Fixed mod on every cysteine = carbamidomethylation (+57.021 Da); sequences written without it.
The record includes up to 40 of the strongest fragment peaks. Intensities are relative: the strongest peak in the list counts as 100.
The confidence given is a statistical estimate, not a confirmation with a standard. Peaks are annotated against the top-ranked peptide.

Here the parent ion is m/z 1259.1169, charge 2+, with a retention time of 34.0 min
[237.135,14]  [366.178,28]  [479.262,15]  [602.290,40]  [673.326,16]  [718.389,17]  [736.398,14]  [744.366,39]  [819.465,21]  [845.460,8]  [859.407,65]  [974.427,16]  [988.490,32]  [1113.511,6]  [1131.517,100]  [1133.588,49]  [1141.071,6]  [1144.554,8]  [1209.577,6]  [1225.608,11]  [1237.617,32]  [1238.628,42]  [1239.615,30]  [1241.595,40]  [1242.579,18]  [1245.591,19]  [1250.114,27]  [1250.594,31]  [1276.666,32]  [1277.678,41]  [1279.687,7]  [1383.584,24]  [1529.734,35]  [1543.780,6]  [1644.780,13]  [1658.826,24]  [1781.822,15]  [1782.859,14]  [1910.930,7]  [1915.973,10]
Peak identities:
ion	m/z
y5	602.29
y6	673.33
y7	859.41
y8	974.43
y11	1245.59
y14	1529.73
y15	1644.78
y16	1781.82
y21++	1209.58
b2	237.14
b3	366.18
b4	479.26
b6	736.40
b8	988.49
b14	1543.78
b15	1658.83
b6-H2O	718.39
precursor-H2O++	1250.11
precursor-NH3++	1250.59
ID: VHELKEHN[Deamidated]GQVTGIDWAPESNR
Estimated confidence: 0.99
Formula: C108H165N33O37
Error: +5.9 ppm
Protein match: Actin-related protein 2/3 complex subunit 1B (ARPC1B, O15143)
Protein positions: 45-66
Protein's organism: Homo sapiens
Observed mass: 2516.219 Da

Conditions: Sample origin: Homo sapiens. For digestion, trypsin was used. Fragmentation was carried out by HCD.